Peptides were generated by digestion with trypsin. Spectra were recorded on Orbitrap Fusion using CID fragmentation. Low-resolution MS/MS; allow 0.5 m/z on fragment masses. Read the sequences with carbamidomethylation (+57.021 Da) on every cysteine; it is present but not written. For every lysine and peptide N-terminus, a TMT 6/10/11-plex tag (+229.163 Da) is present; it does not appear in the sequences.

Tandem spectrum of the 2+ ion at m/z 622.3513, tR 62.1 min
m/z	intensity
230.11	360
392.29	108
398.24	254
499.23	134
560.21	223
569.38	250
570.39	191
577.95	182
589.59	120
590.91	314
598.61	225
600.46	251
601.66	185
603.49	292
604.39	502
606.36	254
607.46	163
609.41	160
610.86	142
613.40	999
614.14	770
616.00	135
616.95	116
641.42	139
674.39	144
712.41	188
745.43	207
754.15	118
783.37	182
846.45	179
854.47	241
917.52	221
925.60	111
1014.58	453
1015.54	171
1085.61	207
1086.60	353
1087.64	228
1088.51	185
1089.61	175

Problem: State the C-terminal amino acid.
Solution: R = arginine.

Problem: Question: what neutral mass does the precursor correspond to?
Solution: The expression (m/z − 1.00728) × 2 evaluates to 1242.688 Da.

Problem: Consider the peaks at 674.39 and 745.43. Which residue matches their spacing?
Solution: Between the peaks lies a gap of 71.04, matching alanine (A), for which the residue mass is 71.04.

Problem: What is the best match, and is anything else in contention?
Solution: PATAAAAAAGSR
Reliability: confident

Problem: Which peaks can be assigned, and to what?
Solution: 674.39 y8, 745.43 y9, 846.45 y10, 917.52 y11, 398.24 b2, 499.23 b3, 570.39 b4, 641.42 b5, 712.41 b6, 783.37 b7, 854.47 b8, 925.60 b9, 613.40 precursor-H2O^2

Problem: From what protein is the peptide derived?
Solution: ATP-dependent RNA helicase DHX29 (DHX29, Q7Z478), residues 45 to 56.

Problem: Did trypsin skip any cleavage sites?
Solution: Missed cleavages: none.

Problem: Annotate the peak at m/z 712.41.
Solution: m/z 712.41 is b6: the first 6 residues (PATAAA), charge 1+.

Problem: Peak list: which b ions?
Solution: b2, b3, b4, b5, b6, b7, b8 and b9.